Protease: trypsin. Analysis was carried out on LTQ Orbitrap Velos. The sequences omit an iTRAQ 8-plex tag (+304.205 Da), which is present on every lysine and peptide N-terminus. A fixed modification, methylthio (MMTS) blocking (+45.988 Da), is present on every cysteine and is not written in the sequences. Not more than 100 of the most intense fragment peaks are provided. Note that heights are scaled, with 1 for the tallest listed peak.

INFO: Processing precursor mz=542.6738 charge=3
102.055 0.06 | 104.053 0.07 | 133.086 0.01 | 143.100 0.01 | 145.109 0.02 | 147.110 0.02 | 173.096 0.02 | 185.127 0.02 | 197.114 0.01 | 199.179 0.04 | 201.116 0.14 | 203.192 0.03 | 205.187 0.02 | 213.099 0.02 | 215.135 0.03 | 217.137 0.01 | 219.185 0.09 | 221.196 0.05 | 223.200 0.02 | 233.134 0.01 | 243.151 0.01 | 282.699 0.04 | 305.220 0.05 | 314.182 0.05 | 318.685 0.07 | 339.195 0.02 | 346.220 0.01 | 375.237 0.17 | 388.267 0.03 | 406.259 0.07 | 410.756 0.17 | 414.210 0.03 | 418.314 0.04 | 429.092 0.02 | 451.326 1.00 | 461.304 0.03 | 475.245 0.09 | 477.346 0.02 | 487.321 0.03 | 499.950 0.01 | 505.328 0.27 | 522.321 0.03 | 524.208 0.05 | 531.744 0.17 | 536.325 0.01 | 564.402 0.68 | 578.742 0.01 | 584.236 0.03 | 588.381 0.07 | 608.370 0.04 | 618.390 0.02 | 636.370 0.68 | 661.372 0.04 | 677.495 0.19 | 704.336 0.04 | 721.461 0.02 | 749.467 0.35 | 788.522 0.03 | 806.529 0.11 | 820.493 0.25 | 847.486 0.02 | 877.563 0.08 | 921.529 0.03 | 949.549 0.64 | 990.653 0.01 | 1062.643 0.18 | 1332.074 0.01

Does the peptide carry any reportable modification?
No, nothing to report.

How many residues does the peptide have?
Residue count: 9.

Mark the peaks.
102.055 immonium E, 104.053 immonium M, 185.127 int(IA), 282.699 y2²⁺, 406.259 b1, 451.326 y1, 477.346 a2, 487.321 b2-H2O, 505.328 b2, 564.402 y2, 608.370 a3, 636.370 b3, 677.495 y3, 721.461 a4, 749.467 b4, 788.522 y4-H2O, 806.529 y4, 820.493 b5, 877.563 y5, 921.529 a6, 949.549 b6, 990.653 y6, 1062.643 b7

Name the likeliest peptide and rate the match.
1) TVMIAELIK (prob. 0.99)

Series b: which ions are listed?
b1, b2, b3, b4, b5, b6 and b7.

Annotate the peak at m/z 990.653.
The annotation at m/z 990.653 is y6, which stands for the last 6 residues (IAELIK), charge 1+.